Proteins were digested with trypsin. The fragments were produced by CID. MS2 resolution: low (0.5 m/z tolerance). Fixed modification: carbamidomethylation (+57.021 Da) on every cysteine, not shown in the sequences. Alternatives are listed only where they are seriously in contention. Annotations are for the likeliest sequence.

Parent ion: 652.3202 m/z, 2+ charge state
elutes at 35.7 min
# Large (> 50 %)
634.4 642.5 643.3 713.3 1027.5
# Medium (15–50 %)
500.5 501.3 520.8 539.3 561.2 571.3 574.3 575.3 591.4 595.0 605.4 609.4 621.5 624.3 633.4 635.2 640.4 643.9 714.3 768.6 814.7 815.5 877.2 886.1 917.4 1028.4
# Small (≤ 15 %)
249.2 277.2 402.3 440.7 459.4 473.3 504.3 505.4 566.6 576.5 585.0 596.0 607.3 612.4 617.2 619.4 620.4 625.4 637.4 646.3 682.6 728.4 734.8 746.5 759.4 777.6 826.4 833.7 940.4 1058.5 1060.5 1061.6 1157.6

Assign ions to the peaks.
571.3 y4, 642.5 y5 +A, 713.3 y6 +A, 826.4 y7 +L, 940.4 y8 +N, 1027.5 y9 +S, 277.2 b2 +LY, 591.4 b5 +SNL, 1157.6 b10, 624.3 y5-H2O, 574.3 b5-NH3, 249.2 a2, 643.3 parent-H2O(2+), 625.4 y5-H2O M+1, 714.3 y6 M+1, 1028.4 y9 M+1

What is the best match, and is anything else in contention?
LYSNLAACYTK
How sure: very high
Also possible: none in contention

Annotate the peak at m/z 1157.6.
The signal at m/z 1157.6 is annotated b10: the first 10 residues (LYSNLAACYT), charge 1+.

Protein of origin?
STI1 domain-containing protein (CHLRE_03g189950v5, A0A2K3DY96), residues 424 to 434.

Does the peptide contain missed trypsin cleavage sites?
The peptide contains none.

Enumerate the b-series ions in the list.
b2, b5 and b10.